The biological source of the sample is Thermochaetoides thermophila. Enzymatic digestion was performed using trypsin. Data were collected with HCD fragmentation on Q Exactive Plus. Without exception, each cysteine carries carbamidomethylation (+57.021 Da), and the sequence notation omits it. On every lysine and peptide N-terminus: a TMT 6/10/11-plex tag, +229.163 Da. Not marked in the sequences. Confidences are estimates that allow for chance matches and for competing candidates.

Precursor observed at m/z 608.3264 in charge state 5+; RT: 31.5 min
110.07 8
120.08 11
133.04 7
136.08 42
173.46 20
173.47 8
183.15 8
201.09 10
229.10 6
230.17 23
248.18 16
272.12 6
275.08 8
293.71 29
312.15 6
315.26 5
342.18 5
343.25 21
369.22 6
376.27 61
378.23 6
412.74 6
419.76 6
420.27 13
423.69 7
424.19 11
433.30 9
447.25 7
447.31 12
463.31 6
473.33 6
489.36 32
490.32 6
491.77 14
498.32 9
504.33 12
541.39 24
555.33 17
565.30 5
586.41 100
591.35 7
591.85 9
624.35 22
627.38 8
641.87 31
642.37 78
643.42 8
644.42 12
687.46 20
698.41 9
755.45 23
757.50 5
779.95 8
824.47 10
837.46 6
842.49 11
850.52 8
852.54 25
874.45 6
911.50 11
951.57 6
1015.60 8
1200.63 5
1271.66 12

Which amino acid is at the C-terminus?
K (lysine).

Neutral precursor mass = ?
The neutral mass is 3036.596 Da, from (m/z − 1.00728) × 5.

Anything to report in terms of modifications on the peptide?
None.

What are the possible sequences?
IPDSISSAEAAPMLCGGVTTYTPLK (confidence 99%)

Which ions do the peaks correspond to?
m/z 133.04: imm(C(cam))
m/z 136.08: imm(Y)
m/z 201.09: int. AE
m/z 229.10: int. PM
m/z 230.17: cleaved tag
m/z 272.12: int. AEA
m/z 275.08: int. CGG
m/z 293.71: y3++
m/z 315.26: a1+
m/z 342.18: int. PML
m/z 343.25: b1+
m/z 376.27: y1+
m/z 489.36: y2+
m/z 555.33: b3+
m/z 586.41: y3+
m/z 624.35: b4-H2O+
m/z 642.37: b4+
m/z 687.46: y4+
m/z 755.45: b5+
m/z 824.47: b6-H2O+
m/z 842.49: b6+
m/z 850.52: y5+
m/z 911.50: b7-H2O+
m/z 951.57: y6+
m/z 1200.63: b10+
m/z 1271.66: b11+